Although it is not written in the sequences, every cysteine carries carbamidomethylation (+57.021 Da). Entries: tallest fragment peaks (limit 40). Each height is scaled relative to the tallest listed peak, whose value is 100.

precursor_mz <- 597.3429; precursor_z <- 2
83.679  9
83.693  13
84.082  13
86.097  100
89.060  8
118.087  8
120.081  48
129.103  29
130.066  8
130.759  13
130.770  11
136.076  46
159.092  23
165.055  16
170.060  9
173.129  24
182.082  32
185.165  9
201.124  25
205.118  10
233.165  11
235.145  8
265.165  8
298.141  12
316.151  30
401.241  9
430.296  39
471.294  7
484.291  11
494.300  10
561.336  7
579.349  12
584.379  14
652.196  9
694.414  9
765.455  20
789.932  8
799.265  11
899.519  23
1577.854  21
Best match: LSDIASLKALY - confident
Calculated monoisotopic mass: 1192.6703 Da; Precursor error: +0.8 ppm; Source protein: Ganglioside-induced differentiation-associated protein 2 (GDAP2, Q9NXN4); Protein positions: 331-341; Taxon: Homo sapiens; Residues the ladder does not order: L1-S2, S6-L7, K8-A9
Annotation:
84.082 K-NH3 immonium
86.097 L/I immonium
136.076 Y immonium
173.129 a2+
182.082 y1+
201.124 b2+
298.141 b3-H2O+
316.151 b3+
494.300 y4+
694.414 y6+
765.455 y7+
899.519 b9+

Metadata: The biological source of the sample is Homo sapiens. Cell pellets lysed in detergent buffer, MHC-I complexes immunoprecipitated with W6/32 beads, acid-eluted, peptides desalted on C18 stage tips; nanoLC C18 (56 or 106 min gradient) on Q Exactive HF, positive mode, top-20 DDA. Sample preparation did not include digestion with a protease. The peptides were measured on Q Exactive HF.